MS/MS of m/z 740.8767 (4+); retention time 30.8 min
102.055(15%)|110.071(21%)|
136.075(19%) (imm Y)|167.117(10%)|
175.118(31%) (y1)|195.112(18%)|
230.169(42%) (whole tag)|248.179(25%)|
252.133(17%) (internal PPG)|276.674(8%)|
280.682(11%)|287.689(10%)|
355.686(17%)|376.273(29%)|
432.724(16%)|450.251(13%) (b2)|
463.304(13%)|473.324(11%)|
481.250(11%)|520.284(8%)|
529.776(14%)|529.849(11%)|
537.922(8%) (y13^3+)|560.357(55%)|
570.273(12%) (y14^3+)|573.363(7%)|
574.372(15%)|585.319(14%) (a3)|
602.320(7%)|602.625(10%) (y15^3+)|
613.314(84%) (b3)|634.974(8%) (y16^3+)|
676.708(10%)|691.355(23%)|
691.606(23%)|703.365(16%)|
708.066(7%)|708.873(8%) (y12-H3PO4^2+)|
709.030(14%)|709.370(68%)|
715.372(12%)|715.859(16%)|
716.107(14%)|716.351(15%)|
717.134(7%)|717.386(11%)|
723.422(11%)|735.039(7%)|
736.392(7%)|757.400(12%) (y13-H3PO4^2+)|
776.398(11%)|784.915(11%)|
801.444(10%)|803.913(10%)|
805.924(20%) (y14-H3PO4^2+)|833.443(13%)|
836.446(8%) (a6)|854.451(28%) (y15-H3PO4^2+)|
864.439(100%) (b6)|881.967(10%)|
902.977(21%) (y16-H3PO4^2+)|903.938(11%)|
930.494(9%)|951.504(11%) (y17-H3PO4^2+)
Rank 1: (tmt)-YGYPPGPPPPPPPPPPRRS(ph)PYPDR (confidence 90%)
Mods: a TMT 6/10/11-plex tag on the N-terminus and phosphorylation on S19
Elemental formula: C134[13C]4H200N34[15N]O36P
Monoisotopic mass: 2959.4737 Da
Residues whose order the peaks leave open: Y1-G2, P4-G6, P12-D23

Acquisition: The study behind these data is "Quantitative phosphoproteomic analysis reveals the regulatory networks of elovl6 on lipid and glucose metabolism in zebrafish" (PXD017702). organism=Danio rerio. Experimental condition: material: liver; extract: IMAC phosphopeptide enrichment; tmt mix: wild type and elovl6 knockout livers. The digestion used trypsin. The instrument was Q Exactive Plus, and the fragmentation method was HCD.